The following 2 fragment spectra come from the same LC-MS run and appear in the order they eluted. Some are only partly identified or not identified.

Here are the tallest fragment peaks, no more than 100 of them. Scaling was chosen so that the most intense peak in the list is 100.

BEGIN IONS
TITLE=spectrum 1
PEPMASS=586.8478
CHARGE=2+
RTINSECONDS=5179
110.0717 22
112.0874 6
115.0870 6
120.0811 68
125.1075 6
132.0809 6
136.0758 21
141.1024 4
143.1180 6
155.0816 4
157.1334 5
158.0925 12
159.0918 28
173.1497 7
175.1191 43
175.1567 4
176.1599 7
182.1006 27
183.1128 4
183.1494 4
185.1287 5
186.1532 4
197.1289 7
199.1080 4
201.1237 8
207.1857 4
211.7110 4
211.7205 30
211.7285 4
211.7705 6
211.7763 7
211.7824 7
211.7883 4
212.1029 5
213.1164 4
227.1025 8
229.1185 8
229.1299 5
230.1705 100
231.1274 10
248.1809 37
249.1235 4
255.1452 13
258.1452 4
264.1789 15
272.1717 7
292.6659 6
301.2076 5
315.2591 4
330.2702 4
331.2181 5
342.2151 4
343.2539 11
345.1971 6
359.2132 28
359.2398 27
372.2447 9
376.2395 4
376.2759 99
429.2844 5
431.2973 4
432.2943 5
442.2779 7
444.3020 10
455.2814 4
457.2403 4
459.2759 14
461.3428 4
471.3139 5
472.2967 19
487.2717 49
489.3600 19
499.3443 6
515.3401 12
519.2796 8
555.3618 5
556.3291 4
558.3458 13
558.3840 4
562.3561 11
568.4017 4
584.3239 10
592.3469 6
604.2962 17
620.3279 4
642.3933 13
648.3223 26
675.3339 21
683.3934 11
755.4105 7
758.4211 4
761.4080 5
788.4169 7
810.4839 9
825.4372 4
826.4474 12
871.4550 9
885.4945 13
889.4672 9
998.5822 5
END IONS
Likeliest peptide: (+229.16)-ELADRAIR (likely, 75%) or other (long shot, 25%)
Labelled peaks: 230.1705 -> intact tag, 175.1191 -> y1, 359.2132 -> b1, 359.2398 -> y3, 472.2967 -> b2, 885.4945 -> b6, 158.0925 -> y1-NH3, 515.3401 -> y4, 683.3934 -> y6-H2O, 444.3020 -> a2, 112.0874 -> imm. R-NH3, 331.2181 -> a1, 998.5822 -> b7, 342.2151 -> y3-NH3

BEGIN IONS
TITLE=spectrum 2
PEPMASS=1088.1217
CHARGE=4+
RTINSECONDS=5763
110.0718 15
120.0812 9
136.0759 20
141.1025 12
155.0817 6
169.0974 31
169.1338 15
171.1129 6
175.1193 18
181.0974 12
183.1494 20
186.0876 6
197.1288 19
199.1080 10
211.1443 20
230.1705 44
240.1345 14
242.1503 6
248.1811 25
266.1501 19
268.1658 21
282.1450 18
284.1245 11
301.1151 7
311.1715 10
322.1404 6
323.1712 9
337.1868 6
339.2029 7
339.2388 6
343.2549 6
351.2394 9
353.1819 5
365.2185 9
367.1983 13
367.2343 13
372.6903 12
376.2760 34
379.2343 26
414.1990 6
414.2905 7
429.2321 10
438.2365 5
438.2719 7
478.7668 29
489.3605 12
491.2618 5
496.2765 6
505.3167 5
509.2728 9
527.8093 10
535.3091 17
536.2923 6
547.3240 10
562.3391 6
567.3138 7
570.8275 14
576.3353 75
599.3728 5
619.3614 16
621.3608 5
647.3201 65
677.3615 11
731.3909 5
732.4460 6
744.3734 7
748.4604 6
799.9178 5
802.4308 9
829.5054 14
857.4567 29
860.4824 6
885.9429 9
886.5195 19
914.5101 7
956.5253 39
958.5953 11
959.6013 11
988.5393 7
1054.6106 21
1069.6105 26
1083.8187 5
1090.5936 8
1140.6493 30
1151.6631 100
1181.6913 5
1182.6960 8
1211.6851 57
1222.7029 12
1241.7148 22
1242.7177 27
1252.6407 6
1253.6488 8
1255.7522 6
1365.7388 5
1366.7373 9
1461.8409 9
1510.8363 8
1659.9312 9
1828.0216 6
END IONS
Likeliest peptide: (+229.16)-GSTGDPIVIAAPTTPVAVAPVPAPLPAPTPAAAPPAGPLGGEK(+229.16) (very likely, 90%)
Monoisotopic mass: 4348.4452 Da; Order not fixed by the main ion series: G1-D5, P12-T14, P15-L25, P26-A27, P28-T29, P30-A32, P35-A36
Labelled peaks: 1151.6631 -> y10, 576.3353 -> y10++, 647.3201 -> b5, 1211.6851 -> b11, 230.1705 -> intact tag, 956.5253 -> b8, 376.2760 -> y1, 169.0974 -> internal-AP, 1140.6493 -> b10, 857.4567 -> b7, 379.2343 -> internal-PAPL, 1069.6105 -> b9, 268.1658 -> internal-PVA, 1054.6106 -> y9, 183.1494 -> internal-PI-CO, 211.1443 -> internal-PI, 886.5195 -> y7, 197.1288 -> internal-PV, 266.1501 -> internal-PAP, 619.3614 -> y4, 169.1338 -> internal-PV-CO, 240.1345 -> internal-AAP, 829.5054 -> y6, 367.1983 -> internal-PAPT, 367.2343 -> internal-PVAV, 1222.7029 -> y11, 181.0974 -> internal-PT-H2O, 141.1025 -> internal-AP-CO, 311.1715 -> internal-PAAA, 199.1080 -> internal-PT, 547.3240 -> internal-PAPLPA, 527.8093 -> y9++, 509.2728 -> internal-PTPAAA, 323.1712 -> internal-PPAG, 1659.9312 -> y16, 365.2185 -> internal-APVP, 1461.8409 -> y14, 1510.8363 -> b14, 567.3138 -> internal-PTTPVA, 744.3734 -> b6, 438.2719 -> internal-PVAVA, 914.5101 -> y18++, 339.2029 -> internal-AVAP, 496.2765 -> internal-PTTPV, 171.1129 -> internal-VA, 732.4460 -> y5, 242.1503 -> internal-AVA, 562.3391 -> y3, 337.1868 -> internal-AAPP, 1828.0216 -> y18, 155.0817 -> internal-GP, 505.3167 -> y2, 438.2365 -> internal-PTPAA

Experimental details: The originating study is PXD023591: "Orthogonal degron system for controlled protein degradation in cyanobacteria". Taxonomy: Synechococcus elongatus PCC 7942 = FACHB-805. Sample conditions: strain: PCC 7942; method: TMT labelling, nanoLC-MS/MS Q Exactive HF-X, HCD DDA; mixed conditions: uninduced, 2 h induced, 4 h induced degron system (3 replicates each). enzyme=trypsin.